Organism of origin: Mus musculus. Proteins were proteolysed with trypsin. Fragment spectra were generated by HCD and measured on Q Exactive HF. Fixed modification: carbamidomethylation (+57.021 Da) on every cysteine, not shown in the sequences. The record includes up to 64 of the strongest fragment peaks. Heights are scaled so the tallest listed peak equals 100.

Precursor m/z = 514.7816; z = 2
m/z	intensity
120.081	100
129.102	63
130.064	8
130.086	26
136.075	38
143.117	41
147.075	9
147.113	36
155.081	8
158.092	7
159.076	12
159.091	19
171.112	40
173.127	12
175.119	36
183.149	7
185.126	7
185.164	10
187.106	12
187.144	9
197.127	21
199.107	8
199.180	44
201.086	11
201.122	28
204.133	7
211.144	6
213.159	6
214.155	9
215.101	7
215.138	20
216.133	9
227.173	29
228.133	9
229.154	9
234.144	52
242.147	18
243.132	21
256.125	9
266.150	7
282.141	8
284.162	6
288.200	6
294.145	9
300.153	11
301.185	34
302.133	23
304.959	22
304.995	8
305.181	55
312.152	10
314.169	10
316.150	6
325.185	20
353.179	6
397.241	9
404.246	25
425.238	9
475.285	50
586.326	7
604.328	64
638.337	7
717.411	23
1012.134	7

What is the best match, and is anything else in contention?
* (-17.03)-QSLLEAVASK 99%

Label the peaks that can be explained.
147.113 y1 +K; 234.144 y2 +S; 305.181 y3 +A; 404.246 y4 +V; 475.285 y5 +A; 604.328 y6 +E; 717.411 y7 +L; 312.152 b3 +(-17.03)-QSL; 425.238 b4 +L; 129.102 y1-18; 130.086 y1-17; 216.133 y2-18; 294.145 b3-18; 284.162 a3; 397.241 a4; 242.147 AVA internal; 300.153 EAV internal; 314.169 LEA internal

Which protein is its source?
Trafficking protein particle complex subunit 12 (Trappc12, Q8K2L8), residues 775 to 784.

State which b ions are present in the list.
b3 and b4.

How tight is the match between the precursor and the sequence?
We calculate m/z 514.7848, so the error is -6.1 ppm.

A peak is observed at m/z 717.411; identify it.
m/z 717.411 is y7: the last 7 residues (LEAVASK), charge 1+.